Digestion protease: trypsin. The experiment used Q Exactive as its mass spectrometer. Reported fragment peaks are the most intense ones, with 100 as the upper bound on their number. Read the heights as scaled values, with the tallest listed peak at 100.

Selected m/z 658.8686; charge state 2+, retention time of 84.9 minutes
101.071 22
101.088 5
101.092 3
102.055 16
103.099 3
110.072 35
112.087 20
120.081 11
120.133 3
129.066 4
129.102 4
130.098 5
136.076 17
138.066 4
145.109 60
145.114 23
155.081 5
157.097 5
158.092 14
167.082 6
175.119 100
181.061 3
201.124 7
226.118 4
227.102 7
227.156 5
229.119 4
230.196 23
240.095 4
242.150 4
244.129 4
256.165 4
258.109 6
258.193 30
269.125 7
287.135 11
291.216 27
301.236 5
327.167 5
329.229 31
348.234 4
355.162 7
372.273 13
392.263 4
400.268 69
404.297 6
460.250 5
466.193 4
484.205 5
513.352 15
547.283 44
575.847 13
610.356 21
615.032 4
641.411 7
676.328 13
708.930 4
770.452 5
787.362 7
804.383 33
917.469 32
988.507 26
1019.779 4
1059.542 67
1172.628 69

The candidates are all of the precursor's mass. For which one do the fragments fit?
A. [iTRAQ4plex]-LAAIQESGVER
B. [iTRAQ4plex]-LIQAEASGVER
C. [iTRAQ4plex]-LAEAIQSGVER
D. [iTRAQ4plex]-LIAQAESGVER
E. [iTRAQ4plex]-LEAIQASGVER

Answer: A
The number of matched b and y ions is 14 for A, 6 for B, 8 for C, 8 for D and 6 for E.

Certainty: confident
Peak annotations: y1 175.119, b3 400.268, y10 1059.542, cleaved tag 145.109, y5 547.283, y7 804.383, y8 917.469, b2 329.229, b1 258.193, y9 988.507, a1 230.196, immonium Q 101.071, immonium R-17 112.087, immonium E 102.055, b4 513.352, y1-17 158.092, y6 676.328, a3 372.273, y2-17 287.135, b5 641.411, int VE-28 201.124, y7-17 787.362, int QE 258.109, y4 460.250, int GV 157.097, b6 770.452, a2 301.236, int VE 229.119, int SGV-18 226.118, int GV-28 129.102, int IQ 242.150, int AAI 256.165, int QE-18 240.095, int SGV 244.129